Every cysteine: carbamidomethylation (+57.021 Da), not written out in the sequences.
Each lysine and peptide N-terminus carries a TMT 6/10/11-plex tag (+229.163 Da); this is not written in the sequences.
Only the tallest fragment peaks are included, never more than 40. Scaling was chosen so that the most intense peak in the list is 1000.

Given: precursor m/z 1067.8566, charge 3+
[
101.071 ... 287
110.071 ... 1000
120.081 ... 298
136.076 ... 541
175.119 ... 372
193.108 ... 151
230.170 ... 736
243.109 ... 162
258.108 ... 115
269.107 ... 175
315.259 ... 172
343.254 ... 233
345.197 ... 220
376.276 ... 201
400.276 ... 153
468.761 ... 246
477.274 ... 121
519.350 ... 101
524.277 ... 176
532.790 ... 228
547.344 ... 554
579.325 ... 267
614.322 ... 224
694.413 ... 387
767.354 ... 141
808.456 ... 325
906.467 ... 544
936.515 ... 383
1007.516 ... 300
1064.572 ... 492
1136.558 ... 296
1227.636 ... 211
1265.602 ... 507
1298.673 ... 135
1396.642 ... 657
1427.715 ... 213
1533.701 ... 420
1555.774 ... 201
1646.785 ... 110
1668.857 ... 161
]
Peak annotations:
mz,ion
110.071,imm. H
230.170,cleaved tag
1396.642,y11
547.344,b3
906.467,y7
136.076,imm. Y
1265.602,y10
1064.572,b7
1533.701,y12
694.413,b4
936.515,b6
175.119,y1
808.456,b5
1007.516,y8
120.081,imm. F
1136.558,y9
101.071,imm. Q
579.325,y4
343.254,b1
1427.715,b10
1227.636,b8
1555.774,b11
269.107,int(HM)
315.259,a1
243.109,int(NQ)
1668.857,b12
400.276,b2
767.354,y12^2
1298.673,b9
258.108,int(EQ)
1646.785,y13
519.350,a3
Best hit: IGFFNQQYAEQLHMEETPTEYLQR
Posterior probability: 99%
Explained intensity: 87% | Bonds covered: 19 of 23

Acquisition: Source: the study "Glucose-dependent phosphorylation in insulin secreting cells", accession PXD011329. Organism of origin: Rattus norvegicus. Experimental condition: strain: INS-1E; material: cell lysate; medium: Krebs-Ringer bicarbonate HEPES buffer; extract: TiO2 phosphopeptide-enriched; multiplexed conditions: high glucose 16.7 mM and low glucose 2.5 mM at 5, 30 and 60 min. Protease for the digest: trypsin. MS/MS acquired on LTQ Orbitrap Elite.